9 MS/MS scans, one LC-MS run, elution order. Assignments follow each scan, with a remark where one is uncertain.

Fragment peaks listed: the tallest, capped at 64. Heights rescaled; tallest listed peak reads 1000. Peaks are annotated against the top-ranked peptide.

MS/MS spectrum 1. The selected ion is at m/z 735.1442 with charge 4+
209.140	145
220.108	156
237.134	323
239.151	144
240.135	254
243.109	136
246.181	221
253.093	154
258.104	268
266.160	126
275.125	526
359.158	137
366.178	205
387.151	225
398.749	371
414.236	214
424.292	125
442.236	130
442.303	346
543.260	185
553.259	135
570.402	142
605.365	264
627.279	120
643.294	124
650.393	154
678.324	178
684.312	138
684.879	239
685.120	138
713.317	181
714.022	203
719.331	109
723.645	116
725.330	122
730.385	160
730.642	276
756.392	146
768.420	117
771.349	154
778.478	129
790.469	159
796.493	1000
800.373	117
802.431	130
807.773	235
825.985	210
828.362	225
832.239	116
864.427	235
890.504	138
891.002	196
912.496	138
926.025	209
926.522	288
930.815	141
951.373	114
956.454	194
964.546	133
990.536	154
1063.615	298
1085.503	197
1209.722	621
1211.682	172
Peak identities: 796.49 = y7 | 1209.72 = y11 | 398.75 = y7(2+) | 442.30 = y4 | 926.52 = y17(2+) isotope | 730.64 = parent-17(4+) isotope | 258.10 = b3 | 605.37 = y11(2+) | 807.77 = y22(3+) | 864.43 = b24(3+) | 387.15 = b4 | 828.36 = b8 | 246.18 = y2 | 414.24 = int KPST | 825.99 = y15(2+) | 926.03 = y17(2+) | 714.02 = b20(3+) | 1085.50 = b10 | 891.00 = y16(2+) isotope | 956.45 = b9 | 543.26 = b10(2+) | 730.39 = parent-17(4+) | 790.47 = y14(2+) | 990.54 = y18(2+) | 650.39 = int PEKPVV | 570.40 = y5 | 912.50 = y25(3+) | 890.50 = y16(2+) | 359.16 = a4 | 243.11 = int NQ | 778.48 = y7-18 | 424.29 = y4-18 | 643.29 = b12(2+)
Putative IDs:
  AEGEKPTDKEAEANQKPSTKPEKPVVK isolated at M+2 (prob. 99%)
Formula: C126H211N35O45
Intensity explained: 60%
Bonds covered: 16 of 26
Source protein: DnaK family protein (M513_01426, A0A085N7S7)
Location: 554-580
Precursor neutral mass: 2936.548 Da (M+2 peak)

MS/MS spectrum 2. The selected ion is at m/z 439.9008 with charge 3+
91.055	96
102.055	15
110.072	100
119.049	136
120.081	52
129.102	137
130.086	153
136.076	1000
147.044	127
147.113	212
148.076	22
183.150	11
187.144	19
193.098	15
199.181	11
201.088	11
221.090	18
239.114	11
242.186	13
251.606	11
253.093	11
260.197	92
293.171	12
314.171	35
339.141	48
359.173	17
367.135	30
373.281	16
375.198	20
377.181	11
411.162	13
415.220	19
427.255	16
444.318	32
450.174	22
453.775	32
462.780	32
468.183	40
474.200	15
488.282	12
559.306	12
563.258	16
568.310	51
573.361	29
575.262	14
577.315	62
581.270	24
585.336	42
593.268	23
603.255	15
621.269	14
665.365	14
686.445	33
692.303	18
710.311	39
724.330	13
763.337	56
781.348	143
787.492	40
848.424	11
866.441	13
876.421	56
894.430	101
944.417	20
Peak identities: 136.08 = Imm-Y | 147.11 = y1 | 130.09 = y1-17 | 129.10 = y1-18 | 110.07 = Imm-H | 260.20 = y2 | 577.32 = y11(2+) | 568.31 = y11-18(2+) | 787.49 = y7 | 314.17 = int LEA | 686.45 = y6 | 444.32 = y4 | 462.78 = y8(2+) | 453.78 = y8-18(2+) | 367.14 = int GGDH | 573.36 = y5 | 944.42 = b9 | 415.22 = int TLEA | 187.14 = y3(2+) | 221.09 = b2 | 427.26 = int LEAL | 373.28 = y3 | 102.06 = Imm-E | 193.10 = a2 | 411.16 = int GDHT | 242.19 = y2-18 | 253.09 = int DH | 239.11 = int HT | 201.09 = int EA
Putative IDs:
  YGGDHTLEALIK isolated at M+1 (prob. 99%)
Formula: C59H93N15O19
Intensity explained: 64%
Bonds covered: 10 of 11
Source protein: Protein disulfide-isomerase (M513_06612, A0A085N2H7)
Location: 452-463
Precursor neutral mass: 1316.681 Da (M+1 peak)

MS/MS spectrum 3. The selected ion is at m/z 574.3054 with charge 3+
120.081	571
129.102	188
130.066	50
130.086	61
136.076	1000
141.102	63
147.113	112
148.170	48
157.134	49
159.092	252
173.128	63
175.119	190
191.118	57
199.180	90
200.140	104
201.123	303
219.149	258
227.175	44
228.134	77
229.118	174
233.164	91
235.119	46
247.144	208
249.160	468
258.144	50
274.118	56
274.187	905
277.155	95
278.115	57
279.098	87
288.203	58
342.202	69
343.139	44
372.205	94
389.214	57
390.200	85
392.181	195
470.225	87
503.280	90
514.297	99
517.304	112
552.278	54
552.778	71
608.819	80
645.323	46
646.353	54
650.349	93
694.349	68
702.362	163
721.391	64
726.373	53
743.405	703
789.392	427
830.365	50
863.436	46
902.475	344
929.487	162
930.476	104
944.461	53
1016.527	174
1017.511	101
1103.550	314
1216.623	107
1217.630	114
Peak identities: 136.08 = Imm-Y | 274.19 = y2 | 743.41 = y6 | 249.16 = a2 | 1103.55 = y9 | 201.12 = int LS | 159.09 = Imm-W | 392.18 = b3 | 175.12 = y1 | 1016.53 = y8 | 229.12 = int N(+0.98)I | 929.49 = y7 | 1217.63 = y10 isotope | 517.30 = y4 | 1216.62 = y10 | 277.16 = b2 | 372.21 = y6(2+) | 199.18 = int IL-28 | 470.23 = int PEKD | 279.10 = int YN(+0.98) | 608.82 = y10(2+) | 552.78 = y9(2+) isotope | 342.20 = int N(+0.98)IL | 173.13 = int LS-28 | 389.21 = y3 | 274.12 = int SW | 552.28 = y9(2+) | 646.35 = y5 | 726.37 = y6-17 | 258.14 = int EK | 227.18 = int IL
Putative IDs:
  IYN(+0.98)ILSSWPEKDVR (prob. 80%)
  IYNILSSWPEKDVR isolated at M+1 (prob. 5%)
The extra dalton could be deamidation or an isotope peak.
Precursor neutral mass: 1719.894 Da

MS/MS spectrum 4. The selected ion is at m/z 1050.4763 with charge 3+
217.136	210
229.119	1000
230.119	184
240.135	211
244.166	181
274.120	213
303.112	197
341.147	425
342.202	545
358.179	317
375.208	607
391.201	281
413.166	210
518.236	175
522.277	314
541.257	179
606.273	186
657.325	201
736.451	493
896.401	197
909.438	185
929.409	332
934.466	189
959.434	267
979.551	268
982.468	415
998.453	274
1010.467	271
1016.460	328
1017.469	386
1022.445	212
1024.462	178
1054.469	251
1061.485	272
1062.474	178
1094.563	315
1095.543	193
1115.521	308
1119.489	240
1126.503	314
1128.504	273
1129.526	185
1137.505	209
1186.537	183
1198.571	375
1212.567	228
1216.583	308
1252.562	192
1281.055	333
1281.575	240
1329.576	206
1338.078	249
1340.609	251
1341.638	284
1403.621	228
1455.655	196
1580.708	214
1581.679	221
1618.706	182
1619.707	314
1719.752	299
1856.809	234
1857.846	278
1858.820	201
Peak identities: 229.12 = b2 | 342.20 = b3 | 736.45 = y6 | 341.15 = int NEP | 1094.56 = y9 | 1619.71 = y13 isotope | 1719.75 = y14 | 1128.50 = y19-17(2+) | 1061.49 = b10 | 979.55 = y8 | 1340.61 = y11 | 1338.08 = y23(2+) | 1856.81 = y15 | 1403.62 = y24(2+) | 1329.58 = y23-17(2+) | 1455.66 = y12 | 1186.54 = y20(2+) | 1618.71 = y13
Putative IDs:
  DILMN(+0.98)GMVEGMVHTYDMDDNEPLHTLR isolated at M+2 (prob. 85%)
Formula: C132H207N35O46S4
Intensity explained: 34%
Bonds covered: 13 of 26
Source protein: FAS1 domain-containing protein (M513_02643, A0A085NNM4)
Location: 189-215
Precursor neutral mass: 3148.407 Da (M+2 peak)

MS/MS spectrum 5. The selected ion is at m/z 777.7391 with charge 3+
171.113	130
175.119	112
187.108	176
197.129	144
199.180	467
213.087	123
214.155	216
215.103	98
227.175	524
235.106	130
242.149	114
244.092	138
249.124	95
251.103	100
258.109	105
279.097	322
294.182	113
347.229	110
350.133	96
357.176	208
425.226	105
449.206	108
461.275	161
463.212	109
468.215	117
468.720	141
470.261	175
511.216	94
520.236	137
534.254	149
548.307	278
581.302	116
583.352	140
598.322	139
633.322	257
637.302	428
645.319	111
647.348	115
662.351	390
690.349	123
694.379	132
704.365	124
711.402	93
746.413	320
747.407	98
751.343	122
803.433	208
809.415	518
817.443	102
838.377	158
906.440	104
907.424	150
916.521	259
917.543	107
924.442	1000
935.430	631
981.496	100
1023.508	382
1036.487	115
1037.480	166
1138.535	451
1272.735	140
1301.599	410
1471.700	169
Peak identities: 924.44 = y8 | 227.18 = b2 | 809.42 = y7 | 199.18 = a2 | 1138.54 = y10 | 1301.60 = y11 | 662.35 = y6 | 1023.51 = y9 | 279.10 = int YD | 746.41 = b7 | 548.31 = y5 | 916.52 = b9 | 357.18 = int VADA | 187.11 = int DV-28 | 1471.70 = y13 | 461.28 = y4 | 907.42 = y8-17 | 583.35 = b6 | 171.11 = int VA | 235.11 = int AY | 645.32 = y6-17 | 347.23 = y3 | 449.21 = int GIYD | 258.11 = int ADA | 906.44 = y8-18 | 251.10 = int YD-28 | 215.10 = int DV | 350.13 = int DAY
Putative IDs:
  ILVADAYLGIYDVDFNSNTVK isolated at M+1 (prob. 99%)
Formula: C107H164N24O34
Intensity explained: 57%
Bonds covered: 14 of 20
Source protein: Strictosidine synthase conserved region domain-containing protein (M513_07435, A0A085NCC8)
Location: 164-184
Precursor neutral mass: 2330.195 Da (M+1 peak)

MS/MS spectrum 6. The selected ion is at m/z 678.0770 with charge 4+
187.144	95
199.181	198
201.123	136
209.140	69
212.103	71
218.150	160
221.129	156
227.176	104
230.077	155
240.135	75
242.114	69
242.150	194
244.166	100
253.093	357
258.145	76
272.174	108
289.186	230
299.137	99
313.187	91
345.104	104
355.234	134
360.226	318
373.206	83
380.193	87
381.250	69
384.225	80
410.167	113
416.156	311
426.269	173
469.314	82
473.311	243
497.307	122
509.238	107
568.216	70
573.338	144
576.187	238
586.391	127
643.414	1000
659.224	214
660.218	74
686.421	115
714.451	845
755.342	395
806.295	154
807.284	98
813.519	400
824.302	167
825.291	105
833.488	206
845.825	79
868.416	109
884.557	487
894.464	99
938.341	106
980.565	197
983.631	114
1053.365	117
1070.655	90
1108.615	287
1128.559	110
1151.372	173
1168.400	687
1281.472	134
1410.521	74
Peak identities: 643.41 = y7 | 714.45 = y8 | 1168.40 = b9 | 884.56 = y10 | 813.52 = y9 | 253.09 = b2 | 360.23 = y4 | 416.16 = b3 | 473.31 = y5 | 576.19 = b4 | 289.19 = y3 | 659.22 = b5-18 | 199.18 = int LL-28 | 242.15 = int AVA | 1151.37 = b9-17 | 824.30 = b6 | 218.15 = y2 | 230.08 = int ND | 806.30 = b6-18 | 201.12 = y2-17 | 1281.47 = b10 | 355.23 = int AGLL | 586.39 = y6 | 1053.37 = b8 | 983.63 = y11 | 938.34 = b7 | 345.10 = int NDD | 227.18 = int LL | 1070.66 = y12 | 258.15 = int ASV | 240.14 = int ASV-18 | 1410.52 = b11
Putative IDs:
  DHYC(+57.02)TFNDDIQ(+0.98)GTASVAVAGLLAAAK (prob. 55%)
  DHYC(+57.02)TFNDDIQGTASVAVAGLLAAAK isolated at M+1 (prob. 35%)
The extra dalton could be deamidation or an isotope peak.
Precursor neutral mass: 2708.279 Da

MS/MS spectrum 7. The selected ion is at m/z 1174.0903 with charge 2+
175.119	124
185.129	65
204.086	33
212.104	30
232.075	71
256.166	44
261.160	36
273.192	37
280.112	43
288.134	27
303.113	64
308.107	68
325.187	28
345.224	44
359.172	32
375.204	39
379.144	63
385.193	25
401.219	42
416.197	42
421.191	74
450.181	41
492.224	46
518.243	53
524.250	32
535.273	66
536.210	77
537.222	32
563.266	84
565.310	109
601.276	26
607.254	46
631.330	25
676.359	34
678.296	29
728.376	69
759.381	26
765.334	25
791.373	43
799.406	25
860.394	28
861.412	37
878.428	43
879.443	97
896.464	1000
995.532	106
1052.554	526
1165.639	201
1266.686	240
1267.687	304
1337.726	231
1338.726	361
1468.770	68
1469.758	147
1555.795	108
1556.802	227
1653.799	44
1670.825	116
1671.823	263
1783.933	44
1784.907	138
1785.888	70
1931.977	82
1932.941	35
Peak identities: 896.46 = y8 | 1052.55 = y10 | 1338.73 = y13 isotope | 1267.69 = y12 isotope | 1671.82 = y16 isotope | 1266.69 = y12 | 1337.73 = y13 | 1556.80 = y15 isotope | 1165.64 = y11 | 175.12 = y1 | 1670.83 = y16 | 565.31 = y5 | 1555.80 = y15 | 995.53 = y9 | 879.44 = y8-17 | 563.27 = b5 | 421.19 = int C(+57.02)FL | 232.08 = int AC(+57.02) | 728.38 = y6 | 1468.77 = y14 | 308.11 = int C(+57.02)F | 535.27 = a5 | 185.13 = b2 | 303.11 = int AAC(+57.02) | 379.14 = int AC(+57.02)F | 345.22 = y3 | 1653.80 = y16-17 | 256.17 = b3 | 791.37 = b7 | 280.11 = int C(+57.02)F-28 | 416.20 = b4 | 450.18 = int AAC(+57.02)F | 261.16 = int FL | 325.19 = int GVPA | 860.39 = b8-18 | 799.41 = y7
Putative IDs:
  LAAC(+57.02)FLDSMATLGVPAYGYGLR isolated at M+1 (prob. 99%)
Formula: C106H164N26O30S2
Intensity explained: 80%
Bonds covered: 18 of 21
Precursor neutral mass: 2346.166 Da (M+1 peak)

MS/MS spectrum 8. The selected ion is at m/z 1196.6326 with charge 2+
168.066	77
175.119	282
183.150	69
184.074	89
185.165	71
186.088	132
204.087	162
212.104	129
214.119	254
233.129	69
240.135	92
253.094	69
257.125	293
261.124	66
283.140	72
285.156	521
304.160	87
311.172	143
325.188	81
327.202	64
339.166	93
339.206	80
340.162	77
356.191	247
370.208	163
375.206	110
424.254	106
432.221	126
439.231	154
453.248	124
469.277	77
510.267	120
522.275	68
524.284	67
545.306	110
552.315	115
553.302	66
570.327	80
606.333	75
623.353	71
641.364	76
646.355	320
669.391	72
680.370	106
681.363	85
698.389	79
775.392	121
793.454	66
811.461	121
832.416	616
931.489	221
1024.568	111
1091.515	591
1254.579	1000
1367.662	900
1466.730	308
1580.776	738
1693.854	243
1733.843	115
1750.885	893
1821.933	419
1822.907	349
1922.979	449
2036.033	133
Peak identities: 1254.58 = y10 | 1367.66 = y11 | 1750.89 = y15 | 1580.78 = y13 | 832.42 = y7 | 1091.52 = y9 | 285.16 = b3 | 1922.98 = y17 | 1821.93 = y16 | 646.36 = y5 | 1466.73 = y12 | 257.13 = int NAA | 175.12 = y1 | 214.12 = b2 | 356.19 = b4 | 1693.85 = y14 | 931.49 = y8 | 370.21 = int NAAL | 2036.03 = y18 | 186.09 = int NA | 432.22 = y3 | 775.39 = y6 | 811.46 = b9 | 552.32 = b6-18 | 1733.84 = y15-17 | 1024.57 = b11 | 545.31 = y4 | 680.37 = b8-18 | 339.17 = b4-17 | 304.16 = y2 | 681.36 = b8-17 | 570.33 = b6 | 698.39 = b8 | 469.28 = b5 | 641.36 = b7 | 623.35 = b7-18 | 793.45 = b9-18 | 553.30 = b6-17 | 327.20 = int LNV
Putative IDs:
  VNAALTAGLNVIYC(+57.02)VGETLQER isolated at M+1 (prob. 99%)
Formula: C103H171N29O34S
Intensity explained: 80%
Bonds covered: 20 of 21
Precursor neutral mass: 2391.251 Da (M+1 peak)

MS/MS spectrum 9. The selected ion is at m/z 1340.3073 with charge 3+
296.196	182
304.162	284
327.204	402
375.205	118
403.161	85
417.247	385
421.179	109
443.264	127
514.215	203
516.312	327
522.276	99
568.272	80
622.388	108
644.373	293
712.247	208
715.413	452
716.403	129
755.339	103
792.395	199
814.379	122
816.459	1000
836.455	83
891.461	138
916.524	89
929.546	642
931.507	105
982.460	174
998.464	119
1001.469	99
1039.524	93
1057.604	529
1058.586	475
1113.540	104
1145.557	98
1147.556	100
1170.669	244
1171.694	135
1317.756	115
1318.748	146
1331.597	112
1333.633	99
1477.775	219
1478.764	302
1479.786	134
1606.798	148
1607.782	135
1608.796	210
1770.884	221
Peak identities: 816.46 = y7 | 929.55 = y8 | 1057.60 = y9 | 715.41 = y6 | 327.20 = b3 | 417.25 = y3 | 516.31 = y4 | 644.37 = y5 | 304.16 = y2 | 1170.67 = y10 | 1477.78 = y12 | 296.20 = int PVV | 1606.80 = y13 | 1318.75 = y11 isotope | 443.26 = int PVVF | 1317.76 = y11 | 622.39 = b6 | 1333.63 = parent-18(3+) | 916.52 = b8
Putative IDs:
  NVIPVVFFSDVEADDDDLEQYEC(+57.02)FLQITAQVIER isolated at M+2 (prob. 60%)
  NVIPVVFFSDVEADDDDLEQYEC(+57.02)FLQ(+0.98)ITAQVIER isolated at M+1 (prob. 15%)
  NVIPVVFFSDVEADDDDLEQ(+0.98)YEC(+57.02)FLQITAQVIER isolated at M+1 (prob. 10%)
The extra dalton could be deamidation or an isotope peak.
Precursor neutral mass: 4017.900 Da (M+2 peak)

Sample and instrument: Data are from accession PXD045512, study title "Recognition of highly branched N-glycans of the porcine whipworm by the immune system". The sample material stems from Trichuris suis. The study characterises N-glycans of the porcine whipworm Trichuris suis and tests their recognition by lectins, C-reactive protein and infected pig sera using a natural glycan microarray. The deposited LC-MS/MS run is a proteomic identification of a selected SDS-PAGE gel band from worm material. Enzyme: trypsin. Acquisition instrument: Q Exactive.